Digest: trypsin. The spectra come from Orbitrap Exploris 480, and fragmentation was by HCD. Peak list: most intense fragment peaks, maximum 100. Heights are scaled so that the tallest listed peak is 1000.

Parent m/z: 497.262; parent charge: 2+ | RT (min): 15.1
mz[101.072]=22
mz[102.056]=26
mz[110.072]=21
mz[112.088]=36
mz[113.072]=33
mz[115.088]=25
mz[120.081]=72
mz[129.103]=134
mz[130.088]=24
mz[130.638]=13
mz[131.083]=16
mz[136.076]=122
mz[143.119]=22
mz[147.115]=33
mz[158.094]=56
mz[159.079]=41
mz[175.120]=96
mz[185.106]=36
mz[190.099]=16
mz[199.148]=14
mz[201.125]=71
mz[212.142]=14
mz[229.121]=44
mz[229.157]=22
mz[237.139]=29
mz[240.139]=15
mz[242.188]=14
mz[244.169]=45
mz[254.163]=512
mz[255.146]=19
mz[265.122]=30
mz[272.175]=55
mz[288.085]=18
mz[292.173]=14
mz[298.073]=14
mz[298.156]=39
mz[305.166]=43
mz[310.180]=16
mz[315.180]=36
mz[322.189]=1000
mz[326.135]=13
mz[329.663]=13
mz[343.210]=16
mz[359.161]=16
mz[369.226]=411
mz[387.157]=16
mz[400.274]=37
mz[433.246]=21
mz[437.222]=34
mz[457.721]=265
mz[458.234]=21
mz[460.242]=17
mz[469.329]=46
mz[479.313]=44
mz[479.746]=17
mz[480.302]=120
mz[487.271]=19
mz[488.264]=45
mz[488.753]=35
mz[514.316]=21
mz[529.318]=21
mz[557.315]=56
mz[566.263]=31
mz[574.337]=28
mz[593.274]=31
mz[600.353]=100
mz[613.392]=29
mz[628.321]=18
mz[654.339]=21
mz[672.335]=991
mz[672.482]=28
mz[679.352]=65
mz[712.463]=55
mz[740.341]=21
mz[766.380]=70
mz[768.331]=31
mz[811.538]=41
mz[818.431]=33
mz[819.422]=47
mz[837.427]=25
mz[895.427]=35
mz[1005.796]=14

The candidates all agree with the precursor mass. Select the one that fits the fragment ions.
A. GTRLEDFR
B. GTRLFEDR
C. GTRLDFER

A - GTRLEDFR.

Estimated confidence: near certain
Fragment ions:
  102.056 imm(E)
  112.088 imm(R-NH3)
  120.081 imm(F)
  131.083 a2
  158.094 y1-NH3
  159.079 b2
  175.120 y1
  298.156 b3-NH3
  305.166 y2-NH3
  315.180 b3
  322.189 y2
  437.222 y3
  460.242 y7-NH3 2+
  488.264 precursor-H2O 2+
  488.753 precursor-NH3 2+
  529.318 a5
  557.315 b5
  566.263 y4
  654.339 b6-H2O
  672.335 b6
  679.352 y5
  818.431 y6-NH3
  819.422 b7